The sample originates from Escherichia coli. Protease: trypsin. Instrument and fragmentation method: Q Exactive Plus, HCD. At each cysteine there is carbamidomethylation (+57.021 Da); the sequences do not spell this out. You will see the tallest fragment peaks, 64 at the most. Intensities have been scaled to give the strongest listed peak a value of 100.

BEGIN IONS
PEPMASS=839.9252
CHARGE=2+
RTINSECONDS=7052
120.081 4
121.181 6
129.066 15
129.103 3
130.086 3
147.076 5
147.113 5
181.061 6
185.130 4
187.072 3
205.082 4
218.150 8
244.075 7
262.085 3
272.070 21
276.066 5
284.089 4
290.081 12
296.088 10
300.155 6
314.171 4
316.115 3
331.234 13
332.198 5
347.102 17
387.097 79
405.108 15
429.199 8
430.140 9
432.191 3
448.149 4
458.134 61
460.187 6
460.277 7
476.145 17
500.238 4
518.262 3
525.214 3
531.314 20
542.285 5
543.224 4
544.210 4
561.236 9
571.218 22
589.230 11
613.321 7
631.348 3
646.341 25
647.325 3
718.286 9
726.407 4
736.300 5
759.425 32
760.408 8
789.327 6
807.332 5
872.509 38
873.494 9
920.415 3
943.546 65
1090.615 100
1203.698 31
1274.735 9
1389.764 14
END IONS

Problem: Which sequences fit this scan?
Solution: ECDALFALLDAELAK
Match confidence: confident

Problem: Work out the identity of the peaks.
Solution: 120.08 imm F, 129.10 y1-H2O, 130.09 y1-NH3, 147.11 y1, 185.13 int. AL, 187.07 int. DA, 218.15 y2, 262.09 a2, 272.07 b2-H2O, 276.07 int. CD, 290.08 b2, 300.16 int. DAL, 314.17 int. AEL, 316.12 int. DAE, 331.23 y3, 332.20 int. ALF, 347.10 int. CDA, 387.10 b3-H2O, 405.11 b3, 429.20 int. LDAE, 448.15 a4, 458.13 b4-H2O, 460.19 int. CDAL, 460.28 y4, 476.15 b4, 531.31 y5, 561.24 a5, 571.22 b5-H2O, 589.23 b5, 646.34 y6, 718.29 b6-H2O, 736.30 b6, 759.43 y7, 789.33 b7-H2O, 807.33 b7, 872.51 y8, 920.42 b8, 943.55 y9, 1090.62 y10, 1203.70 y11, 1274.74 y12, 1389.76 y13

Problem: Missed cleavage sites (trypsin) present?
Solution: None.

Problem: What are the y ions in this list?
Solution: y1, y2, y3, y4, y5, y6, y7, y8, y9, y10, y11, y12 and y13.

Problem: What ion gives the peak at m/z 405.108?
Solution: m/z 405.108 = b3; the first 3 residues (ECD), charge 1+.

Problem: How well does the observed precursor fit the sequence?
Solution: The calculated m/z is 839.9215, so the error is +4.4 ppm.